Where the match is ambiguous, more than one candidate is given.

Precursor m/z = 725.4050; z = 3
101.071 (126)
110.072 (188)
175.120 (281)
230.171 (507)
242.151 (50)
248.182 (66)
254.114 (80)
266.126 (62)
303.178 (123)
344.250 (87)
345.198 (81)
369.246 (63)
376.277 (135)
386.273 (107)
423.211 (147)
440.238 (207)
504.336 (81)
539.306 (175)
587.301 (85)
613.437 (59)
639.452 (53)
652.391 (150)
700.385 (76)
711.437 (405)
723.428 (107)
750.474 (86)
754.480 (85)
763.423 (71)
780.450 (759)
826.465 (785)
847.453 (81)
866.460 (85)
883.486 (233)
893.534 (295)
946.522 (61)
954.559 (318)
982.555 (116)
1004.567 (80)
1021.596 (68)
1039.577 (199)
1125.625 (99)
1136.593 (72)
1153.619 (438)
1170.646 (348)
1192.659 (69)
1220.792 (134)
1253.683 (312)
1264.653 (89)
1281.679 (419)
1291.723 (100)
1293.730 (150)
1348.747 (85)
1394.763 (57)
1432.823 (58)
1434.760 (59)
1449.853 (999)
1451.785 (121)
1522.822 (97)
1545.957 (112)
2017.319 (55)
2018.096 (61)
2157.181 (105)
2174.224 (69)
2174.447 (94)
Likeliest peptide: (tmt)-RPLDDGVGNQLGALVHQR 99%
Modifications: a TMT 6/10/11-plex tag on the N-terminus
Chemical formula: C90[13C]4H157N30[15N]O28
Calculated monoisotopic mass: 2173.1919 Da
Explained intensity: 69%
Bonds covered: 15 of 17
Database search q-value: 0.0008
Protein's organism: Homo sapiens
Residues whose order the peaks leave open: P2-D4
Ion assignments: imm Q = 101.071 | imm H = 110.072 | y1 = 175.120 | intact tag = 230.171 | int QL = 242.151 | int HQ = 266.126 | y2 = 303.178 | b1 = 386.273 | y3-NH3 = 423.211 | y3 = 440.238 | y4 = 539.306 | y5 = 652.391 | b4 = 711.437 | y6 = 723.428 | y7-NH3 = 763.423 | y7 = 780.450 | b5 = 826.465 | b6-NH3 = 866.460 | b6 = 883.486 | y8 = 893.534 | a7 = 954.559 | b7 = 982.555 | y9-NH3 = 1004.567 | y9 = 1021.596 | b8 = 1039.577 | a9 = 1125.625 | b9-NH3 = 1136.593 | b9 = 1153.619 | y11 = 1192.659 | a10 = 1253.683 | b10-NH3 = 1264.653 | b10 = 1281.679 | y12 = 1291.723 | y13 = 1348.747 | b11 = 1394.763 | b12-NH3 = 1434.760 | b12 = 1451.785 | b13 = 1522.822

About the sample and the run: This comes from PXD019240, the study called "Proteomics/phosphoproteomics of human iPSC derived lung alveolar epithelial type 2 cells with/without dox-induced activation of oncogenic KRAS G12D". The sample was obtained from Homo sapiens. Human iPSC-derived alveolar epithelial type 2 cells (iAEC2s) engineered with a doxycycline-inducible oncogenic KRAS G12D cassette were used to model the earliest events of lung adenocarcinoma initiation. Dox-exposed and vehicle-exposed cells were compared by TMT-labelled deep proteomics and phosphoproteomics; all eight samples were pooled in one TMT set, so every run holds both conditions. Protease for the digest: trypsin. What were the spectra measured on? Q Exactive HF-X. Where isotope peaks gave a fragment's charge, it was converted to its singly charged m/z.